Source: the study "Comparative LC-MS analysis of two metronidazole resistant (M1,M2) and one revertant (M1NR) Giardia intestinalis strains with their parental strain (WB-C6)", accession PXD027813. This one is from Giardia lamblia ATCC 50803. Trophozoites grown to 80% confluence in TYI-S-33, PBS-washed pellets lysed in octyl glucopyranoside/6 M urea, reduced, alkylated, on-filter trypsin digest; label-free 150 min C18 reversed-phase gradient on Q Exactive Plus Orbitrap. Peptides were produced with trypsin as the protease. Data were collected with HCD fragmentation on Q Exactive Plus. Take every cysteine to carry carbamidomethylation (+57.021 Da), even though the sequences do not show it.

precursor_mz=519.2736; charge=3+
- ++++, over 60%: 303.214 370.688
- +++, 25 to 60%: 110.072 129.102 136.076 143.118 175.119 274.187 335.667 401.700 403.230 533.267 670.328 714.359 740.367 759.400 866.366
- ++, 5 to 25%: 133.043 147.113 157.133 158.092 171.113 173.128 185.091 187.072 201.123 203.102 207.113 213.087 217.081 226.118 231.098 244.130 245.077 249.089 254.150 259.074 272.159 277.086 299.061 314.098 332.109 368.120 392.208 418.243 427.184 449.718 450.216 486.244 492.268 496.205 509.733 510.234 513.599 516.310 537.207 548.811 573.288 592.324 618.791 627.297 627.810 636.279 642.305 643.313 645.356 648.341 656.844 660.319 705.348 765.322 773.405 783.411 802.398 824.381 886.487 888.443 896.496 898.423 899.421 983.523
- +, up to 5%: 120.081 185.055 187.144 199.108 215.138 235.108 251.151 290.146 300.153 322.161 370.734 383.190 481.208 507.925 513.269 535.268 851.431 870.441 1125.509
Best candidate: KDESISLLHDDKR
Match confidence: confident, 99%
PTMs: none | Elemental formula: C65H110N20O24 | Mass error: -0.8 ppm | Cleavages seen: 12 of 12 | Source protein: Ankyrin repeat protein 1 (GL50803_0014859, A8B5K6) | Position in protein: 539-551 | Precursor neutral mass: 1554.799 Da | Order taken from the database: none
What each peak is: 303.214 -> y2+ | 175.119 -> y1+ | 670.328 -> y5+ | 110.072 -> imm. H | 335.667 -> y5++ | 714.359 -> y12++ | 533.267 -> y4+ | 513.599 -> p-NH3+++ | 983.523 -> y8+ | 783.411 -> y6+ | 627.297 -> b11++ | 368.120 -> int(HDD) | 418.243 -> y3+ | 392.208 -> y6++ | 773.405 -> b7+ | 656.844 -> y11++ | 592.324 -> y10++ | 314.098 -> int(DES-H2O) | 332.109 -> int(DES) | 660.319 -> b6+ | 492.268 -> y8++ | 618.791 -> b11-NH3++ | 705.348 -> y12-H2O++ | 886.487 -> b8+ | 244.130 -> b2+ | 573.288 -> b5+ | 896.496 -> y7+ | 226.118 -> b2-H2O+ | 548.811 -> y9++ | 158.092 -> y1-NH3+ | 648.341 -> y11-NH3++ | 642.305 -> b6-H2O+ | 513.269 -> p-H2O+++